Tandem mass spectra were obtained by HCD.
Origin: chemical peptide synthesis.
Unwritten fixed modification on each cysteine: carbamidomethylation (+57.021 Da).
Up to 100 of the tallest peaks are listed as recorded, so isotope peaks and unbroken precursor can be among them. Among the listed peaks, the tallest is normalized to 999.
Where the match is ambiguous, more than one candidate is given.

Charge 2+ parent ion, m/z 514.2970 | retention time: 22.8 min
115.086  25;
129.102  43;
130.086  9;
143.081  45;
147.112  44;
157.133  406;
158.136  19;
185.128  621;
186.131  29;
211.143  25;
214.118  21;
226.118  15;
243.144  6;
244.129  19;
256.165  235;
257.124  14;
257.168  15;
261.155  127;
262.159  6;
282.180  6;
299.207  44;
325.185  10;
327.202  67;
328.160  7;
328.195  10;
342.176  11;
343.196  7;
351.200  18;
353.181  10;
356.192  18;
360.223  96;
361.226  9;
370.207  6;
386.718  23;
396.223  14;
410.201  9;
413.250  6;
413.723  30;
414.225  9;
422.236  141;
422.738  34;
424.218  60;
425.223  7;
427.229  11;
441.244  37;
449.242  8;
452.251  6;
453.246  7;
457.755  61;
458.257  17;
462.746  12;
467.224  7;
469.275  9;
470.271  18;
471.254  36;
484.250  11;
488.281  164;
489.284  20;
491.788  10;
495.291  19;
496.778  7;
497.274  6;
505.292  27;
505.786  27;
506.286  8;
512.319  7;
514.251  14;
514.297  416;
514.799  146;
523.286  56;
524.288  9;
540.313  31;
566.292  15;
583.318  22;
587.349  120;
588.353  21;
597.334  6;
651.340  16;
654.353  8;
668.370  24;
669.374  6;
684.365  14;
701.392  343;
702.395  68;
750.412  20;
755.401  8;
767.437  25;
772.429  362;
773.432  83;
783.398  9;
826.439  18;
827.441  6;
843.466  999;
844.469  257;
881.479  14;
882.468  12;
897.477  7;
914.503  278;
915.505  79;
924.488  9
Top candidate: LAAANVQVNK
Chance of being right: 99%
Modified residues: none
Chemical formula: C44H78N14O14
Error: -2.7 ppm
Bonds covered: 9 of 9
Neutral mass: 1026.579 Da
Residues whose order the peaks leave open: none
Assignments: 115.086 [int. AA-CO], 129.102 [y1-H2O], 130.086 [y1-NH3], 143.081 [int. AA], 147.112 [y1], 157.133 [a2], 158.136 [a2 isotope], 185.128 [b2], 186.131 [b2 isotope], 214.118 [int. NV], 243.144 [y2-H2O], 244.129 [y2-NH3], 256.165 [b3], 257.124 [int. AAN], 257.168 [b3 isotope], 261.155 [y2], 262.159 [y2 isotope], 299.207 [a4], 327.202 [b4], 328.160 [int. AAAN], 342.176 [int. NVQ], 343.196 [y3-NH3], 351.200 [y6++], 356.192 [int. AANV], 360.223 [y3], 361.226 [y3 isotope], 386.718 [y7++], 413.250 [a5], 413.723 [y8-NH3++], 414.225 [y8-NH3++ isotope], 422.236 [y8++], 422.738 [y8++ isotope], 424.218 [b5-NH3], 425.223 [b5-NH3 isotope], 441.244 [b5], 449.242 [y9-NH3++], 457.755 [y9++], 458.257 [y9++ isotope], 470.271 [y4-H2O], 471.254 [y4-NH3], 488.281 [y4], 489.284 [y4 isotope], 505.292 [precursor-H2O++], 505.786 [precursor-NH3++], 506.286 [precursor-NH3++ isotope], 512.319 [a6], 514.297 [precursor++], 514.799 [precursor++ isotope], 523.286 [b6-NH3], 524.288 [b6-NH3 isotope], 540.313 [b6], 587.349 [y5], 588.353 [y5 isotope], 651.340 [b7-NH3], 668.370 [b7], 669.374 [b7 isotope], 684.365 [y6-NH3], 701.392 [y6], 702.395 [y6 isotope], 750.412 [b8-NH3], 755.401 [y7-NH3], 767.437 [b8], 772.429 [y7], 773.432 [y7 isotope], 826.439 [y8-NH3], 827.441 [y8-NH3 isotope], 843.466 [y8], 844.469 [y8 isotope], 881.479 [b9], 897.477 [y9-NH3], 914.503 [y9], 915.505 [y9 isotope]